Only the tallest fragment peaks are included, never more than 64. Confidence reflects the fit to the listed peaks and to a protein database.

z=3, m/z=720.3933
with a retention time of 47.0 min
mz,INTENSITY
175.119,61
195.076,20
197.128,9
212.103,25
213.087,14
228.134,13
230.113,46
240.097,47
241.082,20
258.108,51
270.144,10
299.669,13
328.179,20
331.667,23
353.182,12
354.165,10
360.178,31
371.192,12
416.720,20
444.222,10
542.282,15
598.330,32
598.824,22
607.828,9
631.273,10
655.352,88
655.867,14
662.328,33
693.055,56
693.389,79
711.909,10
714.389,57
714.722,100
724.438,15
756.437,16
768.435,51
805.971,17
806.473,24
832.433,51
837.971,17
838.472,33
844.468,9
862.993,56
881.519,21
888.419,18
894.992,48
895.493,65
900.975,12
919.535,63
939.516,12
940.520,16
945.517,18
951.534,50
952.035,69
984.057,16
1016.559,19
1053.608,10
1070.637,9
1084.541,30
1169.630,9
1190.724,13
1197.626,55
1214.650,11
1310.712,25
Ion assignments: [(714.72, "parent-NH3+++"), (655.35, "y6-CH4SO"), (952.04, "y16++ isotope"), (895.49, "y15++ isotope"), (919.54, "y16-CH4SO++"), (175.12, "y1"), (714.39, "parent-H2O+++"), (862.99, "y15-CH4SO++"), (1197.63, "b10-NH3"), (768.44, "y7-CH4SO"), (832.43, "y7"), (258.11, "b2"), (951.53, "y16++"), (894.99, "y15++"), (240.10, "b2-H2O"), (230.11, "a2"), (838.47, "y14++ isotope"), (662.33, "y5"), (598.33, "y5-CH4SO"), (360.18, "y6++"), (1084.54, "b9-NH3"), (1310.71, "b11-NH3"), (806.47, "y14-CH4SO++ isotope"), (331.67, "y5++"), (598.82, "b10-H2O++"), (881.52, "y8-CH4SO"), (416.72, "y7++"), (328.18, "y6-CH4SO++"), (241.08, "b2-NH3"), (888.42, "b7-NH3"), (945.52, "y8"), (837.97, "y14++"), (805.97, "y14-CH4SO++"), (756.44, "y13++"), (542.28, "b9-H2O++"), (724.44, "y13-CH4SO++"), (228.13, "internal IN"), (1190.72, "y11-CH4SO"), (299.67, "y5-CH4SO++"), (353.18, "b3-H2O"), (371.19, "b3"), (1214.65, "b10"), (711.91, "b12-H2O++"), (354.17, "b3-NH3"), (631.27, "b5-NH3"), (444.22, "b7-H2O++"), (197.13, "internal PV"), (607.83, "b10++")]
Interpretation: QEINYTRPVIILGPM[+15.9949]KDR 99%
Monoisotopic mass: 2158.1569 Da
Mass error: +0.6 ppm
Share of listed intensity explained: 82%
Bonds covered: 9 of 17
Precursor neutral mass: 2158.158 Da
Order not fixed by the main ion series: Q1-E2, T6-I10, P14-D17

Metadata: The sample originates from Mus musculus. The sample: genotype: PSD95-GFP knock-in, Cre in vGAT inhibitory neurons; neuron type: inhibitory; extract: GFP nanobody pull-down of PSD95 complexes. The digestion used trypsin. Instrument: LTQ (fragmentation by HCD).